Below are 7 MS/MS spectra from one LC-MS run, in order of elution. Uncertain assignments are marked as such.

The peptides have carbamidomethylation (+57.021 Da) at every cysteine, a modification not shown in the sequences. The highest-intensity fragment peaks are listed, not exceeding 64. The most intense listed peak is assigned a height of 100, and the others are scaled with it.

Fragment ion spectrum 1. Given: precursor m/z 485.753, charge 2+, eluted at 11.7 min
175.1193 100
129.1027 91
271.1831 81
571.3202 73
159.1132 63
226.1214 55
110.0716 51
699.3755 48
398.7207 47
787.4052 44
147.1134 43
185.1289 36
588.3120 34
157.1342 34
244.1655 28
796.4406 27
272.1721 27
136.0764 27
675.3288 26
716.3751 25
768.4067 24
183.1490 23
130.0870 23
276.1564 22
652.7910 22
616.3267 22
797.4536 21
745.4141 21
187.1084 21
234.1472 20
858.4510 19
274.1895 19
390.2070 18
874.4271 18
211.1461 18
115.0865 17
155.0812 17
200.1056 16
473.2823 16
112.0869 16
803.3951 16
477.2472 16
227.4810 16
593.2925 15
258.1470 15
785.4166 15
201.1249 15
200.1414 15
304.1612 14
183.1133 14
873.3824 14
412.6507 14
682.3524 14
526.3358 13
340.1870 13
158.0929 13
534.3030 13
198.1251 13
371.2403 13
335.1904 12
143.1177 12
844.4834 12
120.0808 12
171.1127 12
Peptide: SSPQAEVPR
How sure: 0.99
Mods: none
Cleavages seen: 6 of 8
Protein match: LIM domain 7 (LMO7, A0A3Q1M7E1)
Explained peaks:
175.1193 100 <y1>
129.1027 91 <unassigned>
271.1831 81 <unassigned>
571.3202 73 <y5>
159.1132 63 <unassigned>
226.1214 55 <unassigned>
110.0716 51 <unassigned>
699.3755 48 <y6>
398.7207 47 <y7^2>
787.4052 44 <unassigned>
147.1134 43 <unassigned>
185.1289 36 <unassigned>
588.3120 34 <unassigned>
157.1342 34 <unassigned>
244.1655 28 <unassigned>
796.4406 27 <unassigned>
272.1721 27 <y2>
136.0764 27 <unassigned>
675.3288 26 <unassigned>
716.3751 25 <unassigned>
768.4067 24 <unassigned>
183.1490 23 <unassigned>
130.0870 23 <unassigned>
276.1564 22 <unassigned>
652.7910 22 <unassigned>
616.3267 22 <unassigned>
797.4536 21 <unassigned>
745.4141 21 <unassigned>
187.1084 21 <unassigned>
234.1472 20 <unassigned>
858.4510 19 <unassigned>
274.1895 19 <unassigned>
390.2070 18 <y7-17^2>
874.4271 18 <unassigned>
211.1461 18 <unassigned>
115.0865 17 <unassigned>
155.0812 17 <unassigned>
200.1056 16 <unassigned>
473.2823 16 <unassigned>
112.0869 16 <imm(R-17)>
803.3951 16 <unassigned>
477.2472 16 <unassigned>
227.4810 16 <unassigned>
593.2925 15 <unassigned>
258.1470 15 <unassigned>
785.4166 15 <unassigned>
201.1249 15 <unassigned>
200.1414 15 <unassigned>
304.1612 14 <unassigned>
183.1133 14 <unassigned>
873.3824 14 <unassigned>
412.6507 14 <unassigned>
682.3524 14 <y6-17>
526.3358 13 <unassigned>
340.1870 13 <unassigned>
158.0929 13 <y1-17>
534.3030 13 <unassigned>
198.1251 13 <unassigned>
371.2403 13 <y3>
335.1904 12 <unassigned>
143.1177 12 <unassigned>
844.4834 12 <unassigned>
120.0808 12 <unassigned>
171.1127 12 <unassigned>

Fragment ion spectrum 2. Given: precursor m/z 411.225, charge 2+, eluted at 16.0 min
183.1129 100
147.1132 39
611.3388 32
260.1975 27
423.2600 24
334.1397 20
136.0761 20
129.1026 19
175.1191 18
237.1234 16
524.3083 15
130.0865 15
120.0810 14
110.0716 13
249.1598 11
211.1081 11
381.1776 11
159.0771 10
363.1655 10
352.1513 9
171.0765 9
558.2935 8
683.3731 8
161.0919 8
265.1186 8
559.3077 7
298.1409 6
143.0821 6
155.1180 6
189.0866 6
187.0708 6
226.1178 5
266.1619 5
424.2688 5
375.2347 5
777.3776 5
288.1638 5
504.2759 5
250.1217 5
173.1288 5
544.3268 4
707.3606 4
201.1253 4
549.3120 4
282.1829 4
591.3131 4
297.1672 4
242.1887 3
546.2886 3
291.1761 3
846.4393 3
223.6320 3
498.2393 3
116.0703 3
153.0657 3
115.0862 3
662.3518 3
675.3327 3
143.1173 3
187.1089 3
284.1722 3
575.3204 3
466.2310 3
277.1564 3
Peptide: SISVSSGGK
How sure: 0.35
Alternative assignments: another sequence or form (confidence 0.65)
Explained peaks:
183.1129 100 <b2-18>
147.1132 39 <y1>
611.3388 32 <unassigned>
260.1975 27 <unassigned>
423.2600 24 <unassigned>
334.1397 20 <unassigned>
136.0761 20 <unassigned>
129.1026 19 <y1-18>
175.1191 18 <unassigned>
237.1234 16 <unassigned>
524.3083 15 <unassigned>
130.0865 15 <y1-17>
120.0810 14 <unassigned>
110.0716 13 <unassigned>
249.1598 11 <unassigned>
211.1081 11 <unassigned>
381.1776 11 <unassigned>
159.0771 10 <unassigned>
363.1655 10 <unassigned>
352.1513 9 <unassigned>
171.0765 9 <unassigned>
558.2935 8 <unassigned>
683.3731 8 <unassigned>
161.0919 8 <unassigned>
265.1186 8 <unassigned>
559.3077 7 <unassigned>
298.1409 6 <unassigned>
143.0821 6 <unassigned>
155.1180 6 <unassigned>
189.0866 6 <unassigned>
187.0708 6 <unassigned>
226.1178 5 <unassigned>
266.1619 5 <unassigned>
424.2688 5 <unassigned>
375.2347 5 <unassigned>
777.3776 5 <unassigned>
288.1638 5 <unassigned>
504.2759 5 <unassigned>
250.1217 5 <unassigned>
173.1288 5 <a2>
544.3268 4 <unassigned>
707.3606 4 <unassigned>
201.1253 4 <b2>
549.3120 4 <unassigned>
282.1829 4 <unassigned>
591.3131 4 <unassigned>
297.1672 4 <unassigned>
242.1887 3 <unassigned>
546.2886 3 <unassigned>
291.1761 3 <unassigned>
846.4393 3 <unassigned>
223.6320 3 <unassigned>
498.2393 3 <unassigned>
116.0703 3 <unassigned>
153.0657 3 <unassigned>
115.0862 3 <unassigned>
662.3518 3 <unassigned>
675.3327 3 <b8>
143.1173 3 <unassigned>
187.1089 3 <y2-17>
284.1722 3 <unassigned>
575.3204 3 <unassigned>
466.2310 3 <unassigned>
277.1564 3 <unassigned>

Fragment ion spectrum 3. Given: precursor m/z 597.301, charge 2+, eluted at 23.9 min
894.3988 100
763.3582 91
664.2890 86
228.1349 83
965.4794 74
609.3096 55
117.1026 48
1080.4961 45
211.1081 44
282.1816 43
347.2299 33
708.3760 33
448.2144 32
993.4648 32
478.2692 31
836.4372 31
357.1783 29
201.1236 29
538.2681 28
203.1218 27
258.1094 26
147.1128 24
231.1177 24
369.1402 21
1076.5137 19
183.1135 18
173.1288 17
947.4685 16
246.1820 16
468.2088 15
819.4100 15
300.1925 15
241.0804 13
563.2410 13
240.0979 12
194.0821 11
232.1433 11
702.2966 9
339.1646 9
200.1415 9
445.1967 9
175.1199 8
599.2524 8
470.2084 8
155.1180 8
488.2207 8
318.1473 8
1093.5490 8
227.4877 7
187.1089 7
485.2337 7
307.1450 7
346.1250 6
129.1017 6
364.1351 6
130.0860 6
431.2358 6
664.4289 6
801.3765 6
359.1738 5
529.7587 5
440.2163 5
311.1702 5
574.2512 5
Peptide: ISVMVTDSEGR
How sure: 0.90
Mods: none
Cleavages seen: 9 of 10
Protein match: Desmoglein 3 (DSG3, E1BM91)
Explained peaks:
894.3988 100 <y8>
763.3582 91 <y7>
664.2890 86 <y6>
228.1349 83 <unassigned>
965.4794 74 <unassigned>
609.3096 55 <unassigned>
117.1026 48 <unassigned>
1080.4961 45 <y10>
211.1081 44 <unassigned>
282.1816 43 <b3-18>
347.2299 33 <unassigned>
708.3760 33 <unassigned>
448.2144 32 <y4>
993.4648 32 <y9>
478.2692 31 <unassigned>
836.4372 31 <unassigned>
357.1783 29 <unassigned>
201.1236 29 <b2>
538.2681 28 <unassigned>
203.1218 27 <unassigned>
258.1094 26 <unassigned>
147.1128 24 <unassigned>
231.1177 24 <unassigned>
369.1402 21 <unassigned>
1076.5137 19 <unassigned>
183.1135 18 <b2-18>
173.1288 17 <a2>
947.4685 16 <unassigned>
246.1820 16 <unassigned>
468.2088 15 <unassigned>
819.4100 15 <unassigned>
300.1925 15 <b3>
241.0804 13 <unassigned>
563.2410 13 <y5>
240.0979 12 <unassigned>
194.0821 11 <unassigned>
232.1433 11 <y2>
702.2966 9 <unassigned>
339.1646 9 <unassigned>
200.1415 9 <unassigned>
445.1967 9 <unassigned>
175.1199 8 <y1>
599.2524 8 <unassigned>
470.2084 8 <unassigned>
155.1180 8 <unassigned>
488.2207 8 <unassigned>
318.1473 8 <internal-SVM>
1093.5490 8 <unassigned>
227.4877 7 <unassigned>
187.1089 7 <unassigned>
485.2337 7 <unassigned>
307.1450 7 <unassigned>
346.1250 6 <unassigned>
129.1017 6 <unassigned>
364.1351 6 <unassigned>
130.0860 6 <unassigned>
431.2358 6 <b4>
664.4289 6 <unassigned>
801.3765 6 <unassigned>
359.1738 5 <unassigned>
529.7587 5 <unassigned>
440.2163 5 <unassigned>
311.1702 5 <unassigned>
574.2512 5 <unassigned>
Probably mixed in: VQEQVMMTVK (2+), giving 147.11 -> y1, 228.13 -> b2, 246.18 -> y2, 347.23 -> y3, 357.18 -> b3, 478.27 -> y4, 485.23 -> b4, 609.31 -> y5, 708.38 -> y6, 836.44 -> y7, 965.48 -> y8

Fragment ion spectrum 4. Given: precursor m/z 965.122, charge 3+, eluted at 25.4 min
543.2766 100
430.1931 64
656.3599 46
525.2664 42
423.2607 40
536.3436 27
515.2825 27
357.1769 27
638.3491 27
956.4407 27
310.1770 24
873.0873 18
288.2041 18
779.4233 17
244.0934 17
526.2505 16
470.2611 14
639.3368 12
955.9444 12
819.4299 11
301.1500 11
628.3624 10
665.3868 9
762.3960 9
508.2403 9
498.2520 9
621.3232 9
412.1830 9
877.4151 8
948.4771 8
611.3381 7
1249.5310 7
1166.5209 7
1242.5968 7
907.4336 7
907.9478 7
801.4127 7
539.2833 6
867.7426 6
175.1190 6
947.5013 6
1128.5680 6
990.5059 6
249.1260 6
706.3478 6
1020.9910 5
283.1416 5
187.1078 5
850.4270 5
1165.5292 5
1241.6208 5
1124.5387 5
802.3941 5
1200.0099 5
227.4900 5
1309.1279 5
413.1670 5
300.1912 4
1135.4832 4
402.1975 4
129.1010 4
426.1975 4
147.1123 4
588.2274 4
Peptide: FEPGQSHAGVVQYSHNQMQEHVDLR
How sure: 0.60
Alternative assignments: another sequence or form (confidence 0.40)
Explained peaks:
543.2766 100 <unassigned>
430.1931 64 <unassigned>
656.3599 46 <unassigned>
525.2664 42 <unassigned>
423.2607 40 <unassigned>
536.3436 27 <unassigned>
515.2825 27 <unassigned>
357.1769 27 <unassigned>
638.3491 27 <unassigned>
956.4407 27 <unassigned>
310.1770 24 <unassigned>
873.0873 18 <y23^3>
288.2041 18 <y2>
779.4233 17 <unassigned>
244.0934 17 <unassigned>
526.2505 16 <unassigned>
470.2611 14 <unassigned>
639.3368 12 <unassigned>
955.9444 12 <unassigned>
819.4299 11 <unassigned>
301.1500 11 <unassigned>
628.3624 10 <unassigned>
665.3868 9 <unassigned>
762.3960 9 <unassigned>
508.2403 9 <unassigned>
498.2520 9 <unassigned>
621.3232 9 <unassigned>
412.1830 9 <unassigned>
877.4151 8 <unassigned>
948.4771 8 <unassigned>
611.3381 7 <unassigned>
1249.5310 7 <unassigned>
1166.5209 7 <unassigned>
1242.5968 7 <unassigned>
907.4336 7 <unassigned>
907.9478 7 <unassigned>
801.4127 7 <unassigned>
539.2833 6 <unassigned>
867.7426 6 <unassigned>
175.1190 6 <y1>
947.5013 6 <unassigned>
1128.5680 6 <unassigned>
990.5059 6 <unassigned>
249.1260 6 <a2>
706.3478 6 <unassigned>
1020.9910 5 <unassigned>
283.1416 5 <unassigned>
187.1078 5 <unassigned>
850.4270 5 <unassigned>
1165.5292 5 <unassigned>
1241.6208 5 <unassigned>
1124.5387 5 <y19^2>
802.3941 5 <unassigned>
1200.0099 5 <unassigned>
227.4900 5 <unassigned>
1309.1279 5 <y23^2>
413.1670 5 <unassigned>
300.1912 4 <unassigned>
1135.4832 4 <unassigned>
402.1975 4 <unassigned>
129.1010 4 <unassigned>
426.1975 4 <unassigned>
147.1123 4 <unassigned>
588.2274 4 <unassigned>
Probably mixed in: DNKDDVNHLDLNVCTR (2+), giving 588.23 -> b5, 762.40 -> y6, 877.42 -> y7, 990.51 -> y8

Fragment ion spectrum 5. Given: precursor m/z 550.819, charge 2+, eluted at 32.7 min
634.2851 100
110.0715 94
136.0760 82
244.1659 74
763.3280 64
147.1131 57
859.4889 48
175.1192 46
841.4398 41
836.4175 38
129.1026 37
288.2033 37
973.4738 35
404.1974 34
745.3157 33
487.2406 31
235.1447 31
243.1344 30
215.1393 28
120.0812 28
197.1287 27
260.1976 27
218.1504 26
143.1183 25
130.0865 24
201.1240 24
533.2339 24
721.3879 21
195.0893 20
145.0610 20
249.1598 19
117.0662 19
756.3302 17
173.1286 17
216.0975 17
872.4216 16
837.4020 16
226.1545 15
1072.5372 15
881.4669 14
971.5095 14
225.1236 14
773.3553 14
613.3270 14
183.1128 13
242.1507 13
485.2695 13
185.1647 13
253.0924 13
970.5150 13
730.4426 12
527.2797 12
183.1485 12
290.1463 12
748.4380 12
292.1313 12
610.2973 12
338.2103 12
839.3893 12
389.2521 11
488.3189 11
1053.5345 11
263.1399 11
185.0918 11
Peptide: IQEELVTLR
How sure: 0.90
Mods: none
Cleavages seen: 6 of 8
Protein match: Sad1 and UNC84 domain containing 2 (SUN2, F6PTU3)
Explained peaks:
634.2851 100 <unassigned>
110.0715 94 <unassigned>
136.0760 82 <unassigned>
244.1659 74 <unassigned>
763.3280 64 <unassigned>
147.1131 57 <unassigned>
859.4889 48 <y7>
175.1192 46 <y1>
841.4398 41 <unassigned>
836.4175 38 <unassigned>
129.1026 37 <unassigned>
288.2033 37 <y2>
973.4738 35 <unassigned>
404.1974 34 <unassigned>
745.3157 33 <unassigned>
487.2406 31 <unassigned>
235.1447 31 <unassigned>
243.1344 30 <unassigned>
215.1393 28 <unassigned>
120.0812 28 <unassigned>
197.1287 27 <unassigned>
260.1976 27 <unassigned>
218.1504 26 <unassigned>
143.1183 25 <unassigned>
130.0865 24 <unassigned>
201.1240 24 <unassigned>
533.2339 24 <unassigned>
721.3879 21 <unassigned>
195.0893 20 <unassigned>
145.0610 20 <unassigned>
249.1598 19 <unassigned>
117.0662 19 <unassigned>
756.3302 17 <unassigned>
173.1286 17 <unassigned>
216.0975 17 <unassigned>
872.4216 16 <unassigned>
837.4020 16 <unassigned>
226.1545 15 <unassigned>
1072.5372 15 <unassigned>
881.4669 14 <unassigned>
971.5095 14 <unassigned>
225.1236 14 <b2-17>
773.3553 14 <unassigned>
613.3270 14 <b5>
183.1128 13 <unassigned>
242.1507 13 <b2>
485.2695 13 <y8-18^2>
185.1647 13 <unassigned>
253.0924 13 <unassigned>
970.5150 13 <y8-17>
730.4426 12 <y6>
527.2797 12 <unassigned>
183.1485 12 <unassigned>
290.1463 12 <unassigned>
748.4380 12 <unassigned>
292.1313 12 <unassigned>
610.2973 12 <unassigned>
338.2103 12 <unassigned>
839.3893 12 <unassigned>
389.2521 11 <y3>
488.3189 11 <y4>
1053.5345 11 <unassigned>
263.1399 11 <unassigned>
185.0918 11 <unassigned>
Probably mixed in: SGISQGHTVYVVHDGFEGLAK (4+), giving 145.06 -> b2, 147.11 -> y1, 218.15 -> y2, 721.39 -> y7, 836.42 -> y8, 973.47 -> y9, 1072.54 -> y10

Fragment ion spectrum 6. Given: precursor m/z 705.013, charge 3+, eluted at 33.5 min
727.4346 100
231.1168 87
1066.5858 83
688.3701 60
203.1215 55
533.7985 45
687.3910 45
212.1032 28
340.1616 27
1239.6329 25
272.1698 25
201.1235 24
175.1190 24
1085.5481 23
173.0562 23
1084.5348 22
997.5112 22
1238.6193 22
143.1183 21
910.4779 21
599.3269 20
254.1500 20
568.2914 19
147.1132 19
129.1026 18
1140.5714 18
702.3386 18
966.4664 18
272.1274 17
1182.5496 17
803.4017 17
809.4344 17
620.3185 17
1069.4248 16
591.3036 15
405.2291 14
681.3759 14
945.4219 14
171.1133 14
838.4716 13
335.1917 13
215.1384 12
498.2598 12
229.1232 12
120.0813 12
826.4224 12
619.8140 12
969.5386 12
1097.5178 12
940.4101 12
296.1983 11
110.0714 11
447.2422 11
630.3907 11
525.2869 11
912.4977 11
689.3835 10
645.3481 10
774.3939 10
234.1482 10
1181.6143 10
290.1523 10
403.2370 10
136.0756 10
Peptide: KDHIFQGLTQDQGFYTSK
How sure: 0.90
Mods: none
Cleavages seen: 7 of 17
Protein match: Dihydropyrimidine dehydrogenase [NADP(+)] (DPYD, Q28007)
Explained peaks:
727.4346 100 <unassigned>
231.1168 87 <unassigned>
1066.5858 83 <unassigned>
688.3701 60 <unassigned>
203.1215 55 <unassigned>
533.7985 45 <unassigned>
687.3910 45 <unassigned>
212.1032 28 <unassigned>
340.1616 27 <unassigned>
1239.6329 25 <unassigned>
272.1698 25 <unassigned>
201.1235 24 <unassigned>
175.1190 24 <unassigned>
1085.5481 23 <unassigned>
173.0562 23 <unassigned>
1084.5348 22 <unassigned>
997.5112 22 <unassigned>
1238.6193 22 <unassigned>
143.1183 21 <unassigned>
910.4779 21 <unassigned>
599.3269 20 <unassigned>
254.1500 20 <unassigned>
568.2914 19 <unassigned>
147.1132 19 <y1>
129.1026 18 <y1-18>
1140.5714 18 <unassigned>
702.3386 18 <y6>
966.4664 18 <unassigned>
272.1274 17 <unassigned>
1182.5496 17 <unassigned>
803.4017 17 <unassigned>
809.4344 17 <unassigned>
620.3185 17 <unassigned>
1069.4248 16 <unassigned>
591.3036 15 <unassigned>
405.2291 14 <unassigned>
681.3759 14 <unassigned>
945.4219 14 <y8>
171.1133 14 <unassigned>
838.4716 13 <unassigned>
335.1917 13 <y3>
215.1384 12 <unassigned>
498.2598 12 <y4>
229.1232 12 <unassigned>
120.0813 12 <imm(F)>
826.4224 12 <b7>
619.8140 12 <unassigned>
969.5386 12 <unassigned>
1097.5178 12 <unassigned>
940.4101 12 <unassigned>
296.1983 11 <unassigned>
110.0714 11 <imm(H)>
447.2422 11 <unassigned>
630.3907 11 <unassigned>
525.2869 11 <unassigned>
912.4977 11 <unassigned>
689.3835 10 <unassigned>
645.3481 10 <unassigned>
774.3939 10 <unassigned>
234.1482 10 <y2>
1181.6143 10 <unassigned>
290.1523 10 <unassigned>
403.2370 10 <unassigned>
136.0756 10 <imm(Y)>

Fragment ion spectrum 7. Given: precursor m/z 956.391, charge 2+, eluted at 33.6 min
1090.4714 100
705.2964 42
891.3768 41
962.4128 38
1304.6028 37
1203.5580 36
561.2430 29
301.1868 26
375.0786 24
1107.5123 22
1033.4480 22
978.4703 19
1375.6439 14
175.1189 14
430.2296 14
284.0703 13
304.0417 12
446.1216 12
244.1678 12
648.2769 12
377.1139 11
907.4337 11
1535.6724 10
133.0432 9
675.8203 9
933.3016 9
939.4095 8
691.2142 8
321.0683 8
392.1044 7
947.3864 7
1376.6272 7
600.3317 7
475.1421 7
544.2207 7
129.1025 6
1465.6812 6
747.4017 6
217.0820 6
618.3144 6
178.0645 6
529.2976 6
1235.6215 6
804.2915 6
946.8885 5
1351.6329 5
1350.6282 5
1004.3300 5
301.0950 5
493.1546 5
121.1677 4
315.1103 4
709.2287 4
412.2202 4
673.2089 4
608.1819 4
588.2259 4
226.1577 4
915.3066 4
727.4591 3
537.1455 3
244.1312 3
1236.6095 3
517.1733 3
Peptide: SECCATLGAAWGSPCER
How sure: 0.99
Mods: only the fixed ones
Cleavages seen: 13 of 16
Protein match: Fibrillin-2 (FBN2, F1MTZ4)
Explained peaks:
1090.4714 100 <y10>
705.2964 42 <y6>
891.3768 41 <y7>
962.4128 38 <y8>
1304.6028 37 <y12>
1203.5580 36 <y11>
561.2430 29 <y4>
301.1868 26 <unassigned>
375.0786 24 <unassigned>
1107.5123 22 <unassigned>
1033.4480 22 <y9>
978.4703 19 <unassigned>
1375.6439 14 <y13>
175.1189 14 <y1>
430.2296 14 <unassigned>
284.0703 13 <unassigned>
304.0417 12 <unassigned>
446.1216 12 <unassigned>
244.1678 12 <unassigned>
648.2769 12 <y5>
377.1139 11 <b3>
907.4337 11 <unassigned>
1535.6724 10 <y14>
133.0432 9 <imm(C(cam))>
675.8203 9 <unassigned>
933.3016 9 <unassigned>
939.4095 8 <unassigned>
691.2142 8 <b6-18>
321.0683 8 <internal-CC>
392.1044 7 <internal-CCA>
947.3864 7 <prec-18^2>
1376.6272 7 <unassigned>
600.3317 7 <unassigned>
475.1421 7 <unassigned>
544.2207 7 <y4-17>
129.1025 6 <unassigned>
1465.6812 6 <unassigned>
747.4017 6 <unassigned>
217.0820 6 <b2>
618.3144 6 <unassigned>
178.0645 6 <unassigned>
529.2976 6 <unassigned>
1235.6215 6 <unassigned>
804.2915 6 <unassigned>
946.8885 5 <unassigned>
1351.6329 5 <unassigned>
1350.6282 5 <unassigned>
1004.3300 5 <unassigned>
301.0950 5 <unassigned>
493.1546 5 <internal-CCAT>
121.1677 4 <unassigned>
315.1103 4 <unassigned>
709.2287 4 <b6>
412.2202 4 <unassigned>
673.2089 4 <unassigned>
608.1819 4 <b5>
588.2259 4 <unassigned>
226.1577 4 <unassigned>
915.3066 4 <unassigned>
727.4591 3 <unassigned>
537.1455 3 <b4>
244.1312 3 <unassigned>
1236.6095 3 <unassigned>
517.1733 3 <unassigned>

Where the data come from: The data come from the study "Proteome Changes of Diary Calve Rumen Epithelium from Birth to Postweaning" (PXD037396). The sample comes from Bos taurus. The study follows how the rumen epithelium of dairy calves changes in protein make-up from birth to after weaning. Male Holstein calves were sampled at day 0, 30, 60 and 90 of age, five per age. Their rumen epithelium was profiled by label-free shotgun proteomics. The protease used was trypsin. Instrument: Q Exactive HF, HCD.